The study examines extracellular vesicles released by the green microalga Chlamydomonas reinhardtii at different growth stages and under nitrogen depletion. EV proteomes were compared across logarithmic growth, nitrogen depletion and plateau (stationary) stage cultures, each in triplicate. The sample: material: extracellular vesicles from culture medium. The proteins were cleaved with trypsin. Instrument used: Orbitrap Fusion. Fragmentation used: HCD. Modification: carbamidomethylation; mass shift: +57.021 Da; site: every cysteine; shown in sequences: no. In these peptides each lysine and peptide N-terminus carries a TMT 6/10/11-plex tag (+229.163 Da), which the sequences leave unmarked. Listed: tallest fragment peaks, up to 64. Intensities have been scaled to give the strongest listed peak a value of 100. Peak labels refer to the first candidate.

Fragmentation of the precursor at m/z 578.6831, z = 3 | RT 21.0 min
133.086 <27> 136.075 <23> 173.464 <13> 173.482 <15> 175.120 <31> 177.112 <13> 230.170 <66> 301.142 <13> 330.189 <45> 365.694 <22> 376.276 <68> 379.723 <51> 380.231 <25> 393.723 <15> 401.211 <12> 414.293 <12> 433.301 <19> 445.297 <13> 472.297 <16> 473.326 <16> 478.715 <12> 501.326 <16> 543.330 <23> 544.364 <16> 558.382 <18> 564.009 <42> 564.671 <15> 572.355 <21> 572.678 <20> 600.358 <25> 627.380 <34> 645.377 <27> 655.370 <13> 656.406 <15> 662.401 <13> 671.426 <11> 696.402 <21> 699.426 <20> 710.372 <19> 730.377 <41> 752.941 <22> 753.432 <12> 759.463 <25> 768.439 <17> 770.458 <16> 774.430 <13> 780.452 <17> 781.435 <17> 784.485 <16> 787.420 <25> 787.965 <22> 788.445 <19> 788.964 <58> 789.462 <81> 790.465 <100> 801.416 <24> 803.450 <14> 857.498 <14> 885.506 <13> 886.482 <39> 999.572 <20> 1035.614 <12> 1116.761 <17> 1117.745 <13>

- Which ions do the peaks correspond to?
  {"y1": 175.120, "y7": 1035.614, "y10++": 696.402, "b2": 472.297, "b3": 600.358, "b4": 699.426, "b5": 770.458, "b6": 857.498, "b10++": 780.452, "y4-NH3": 759.463, "b5-NH3": 753.432, "a3": 572.355, "a4": 671.426, "prec-H2O+++": 572.678, "tag ion": 230.170}

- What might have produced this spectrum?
  #1 LEQVASTPFKR, probability 98%

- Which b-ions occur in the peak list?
  b2, b3, b4, b5, b6 and b10.

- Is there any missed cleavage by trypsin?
  Uncut after K10; total 1.

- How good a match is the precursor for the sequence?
  Compared with the calculated m/z (578.6820), the error amounts to +1.9 ppm.